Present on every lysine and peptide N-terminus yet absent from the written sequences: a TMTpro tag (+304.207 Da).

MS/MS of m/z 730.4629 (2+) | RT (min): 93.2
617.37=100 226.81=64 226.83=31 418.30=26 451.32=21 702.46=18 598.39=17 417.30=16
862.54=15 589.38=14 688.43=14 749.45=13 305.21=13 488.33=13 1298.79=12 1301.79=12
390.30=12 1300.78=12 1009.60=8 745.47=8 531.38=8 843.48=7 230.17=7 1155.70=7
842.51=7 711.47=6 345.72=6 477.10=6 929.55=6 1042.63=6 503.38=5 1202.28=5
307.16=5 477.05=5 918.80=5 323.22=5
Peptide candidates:
1) LLSMIFK	0.99
Theoretical neutral mass: 1458.9129 Da
Mass error: -1.2 ppm
Share of listed intensity explained: 31%
From protein: Putative dehydrogenase (Bd3160, Q6MIJ6)
Position in protein: 517-523
Species: Bdellovibrio bacteriovorus
Measured neutral mass: 1458.911 Da
Residues whose order the peaks leave open: none
Assigned peaks: 305.21 whole tag | 390.30 a1 | 418.30 b1 | 451.32 y1 | 503.38 a2 | 531.38 b2 | 598.39 y2 | 711.47 y3 | 749.45 b4 | 842.51 y4 | 862.54 b5 | 929.55 y5 | 1009.60 b6 | 1042.63 y6

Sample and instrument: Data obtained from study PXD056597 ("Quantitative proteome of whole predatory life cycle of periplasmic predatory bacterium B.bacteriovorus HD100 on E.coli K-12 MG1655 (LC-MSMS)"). The sample originates from Bdellovibrio bacteriovorus HD100. Sample conditions: strain: HD100 and K-12 MG1655; material: cell pellet; genotype: wild type; medium: Ca/HEPES buffer. The proteins were cleaved with trypsin. Mass spectrometer: Orbitrap Fusion Lumos.